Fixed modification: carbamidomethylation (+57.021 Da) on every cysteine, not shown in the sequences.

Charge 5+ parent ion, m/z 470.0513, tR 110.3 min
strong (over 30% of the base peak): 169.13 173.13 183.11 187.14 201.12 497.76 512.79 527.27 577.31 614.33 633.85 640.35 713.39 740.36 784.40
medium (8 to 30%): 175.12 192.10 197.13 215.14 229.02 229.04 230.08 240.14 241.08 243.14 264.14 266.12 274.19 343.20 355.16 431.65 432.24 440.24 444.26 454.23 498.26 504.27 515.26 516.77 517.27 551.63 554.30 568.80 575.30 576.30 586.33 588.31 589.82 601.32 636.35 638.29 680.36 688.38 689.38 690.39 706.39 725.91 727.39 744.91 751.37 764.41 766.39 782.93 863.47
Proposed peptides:
- N(deam)GRVSVVLGGDHSLAVGSISGHAR | probable
Elemental formula: C98H164N34O33 | Calculated monoisotopic mass: 2345.2200 Da | Intensity explained: 33% | Bonds covered: 9 of 23 | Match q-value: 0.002 | Precursor neutral mass: 2345.220 Da | Order taken from the database: N1-S5, L8-V16, G21-A23
Marked peaks: [(527.27, "y5"), (614.33, "b6"), (713.39, "b7"), (640.35, "y6"), (784.40, "y8"), (440.24, "y4"), (175.12, "y1"), (515.26, "b5"), (586.33, "a6"), (230.08, "internal GGD"), (243.14, "y7+++"), (264.14, "y5++"), (766.39, "y8-H2O"), (727.39, "y7"), (266.12, "internal GHA")]

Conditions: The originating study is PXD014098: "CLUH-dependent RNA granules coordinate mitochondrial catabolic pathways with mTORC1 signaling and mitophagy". Sample species: Mus musculus. Digestion was done with trypsin. Spectra were acquired by HCD fragmentation; the instrument was Q Exactive.